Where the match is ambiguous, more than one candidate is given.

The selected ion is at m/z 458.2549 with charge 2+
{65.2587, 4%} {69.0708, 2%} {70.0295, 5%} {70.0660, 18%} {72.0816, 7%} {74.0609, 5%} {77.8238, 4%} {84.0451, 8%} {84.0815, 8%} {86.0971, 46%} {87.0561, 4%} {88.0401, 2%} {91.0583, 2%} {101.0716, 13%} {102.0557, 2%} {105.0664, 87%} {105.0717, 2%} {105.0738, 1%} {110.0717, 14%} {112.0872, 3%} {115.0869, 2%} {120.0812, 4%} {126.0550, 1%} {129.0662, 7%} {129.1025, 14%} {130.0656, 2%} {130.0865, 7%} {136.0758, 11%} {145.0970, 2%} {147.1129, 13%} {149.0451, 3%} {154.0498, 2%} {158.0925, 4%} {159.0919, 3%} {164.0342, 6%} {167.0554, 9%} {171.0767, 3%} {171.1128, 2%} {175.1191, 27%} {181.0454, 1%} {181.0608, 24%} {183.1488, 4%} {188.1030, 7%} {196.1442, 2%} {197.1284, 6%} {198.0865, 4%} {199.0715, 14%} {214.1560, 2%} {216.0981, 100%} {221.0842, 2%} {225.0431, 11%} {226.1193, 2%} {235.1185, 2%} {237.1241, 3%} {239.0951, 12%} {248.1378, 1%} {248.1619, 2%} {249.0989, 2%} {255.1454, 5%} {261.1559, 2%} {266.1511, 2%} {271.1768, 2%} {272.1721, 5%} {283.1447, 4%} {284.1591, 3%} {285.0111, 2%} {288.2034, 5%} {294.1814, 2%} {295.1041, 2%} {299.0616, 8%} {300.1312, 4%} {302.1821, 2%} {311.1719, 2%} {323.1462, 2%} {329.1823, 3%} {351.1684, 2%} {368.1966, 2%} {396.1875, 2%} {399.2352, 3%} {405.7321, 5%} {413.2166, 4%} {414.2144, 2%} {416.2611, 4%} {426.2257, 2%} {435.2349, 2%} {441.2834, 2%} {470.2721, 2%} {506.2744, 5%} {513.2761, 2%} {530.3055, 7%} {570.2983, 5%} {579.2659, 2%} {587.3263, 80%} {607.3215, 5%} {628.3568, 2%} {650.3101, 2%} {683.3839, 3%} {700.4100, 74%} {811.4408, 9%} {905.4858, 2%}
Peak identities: 175.1191 (y1), 288.2034 (y2), 416.2611 (y3), 530.3055 (y4), 587.3263 (y5), 700.4100 (y6), 216.0981 (b2), 329.1823 (b3), 158.0925 (y1-NH3), 271.1768 (y2-NH3), 399.2352 (y3-NH3), 513.2761 (y4-NH3), 570.2983 (y5-NH3), 683.3839 (y6-NH3), 811.4408 (y7-NH3), 198.0865 (b2-H2O), 199.0715 (b2-NH3), 311.1719 (b3-H2O), 368.1966 (b4-H2O), 188.1030 (a2), 171.1128 (int IG), 300.1312 (int GNQ), 413.2166 (int QIGN), 84.0451 (Q-NH3 immonium), 86.0971 (L/I immonium), 87.0561 (N immonium), 101.0716 (Q immonium), 112.0872 (R-NH3 immonium)
Proposed peptides:
1) SQIGNQLR, 99%
Molecular formula: C37H66N14O13
Calculated mass: 914.4934 Da
Precursor mass error: +2.0 ppm
Explained intensity: 52%
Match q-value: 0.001
Precursor neutral mass: 914.495 Da

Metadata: Protein cleavage by trypsin. The fragmentation method was HCD.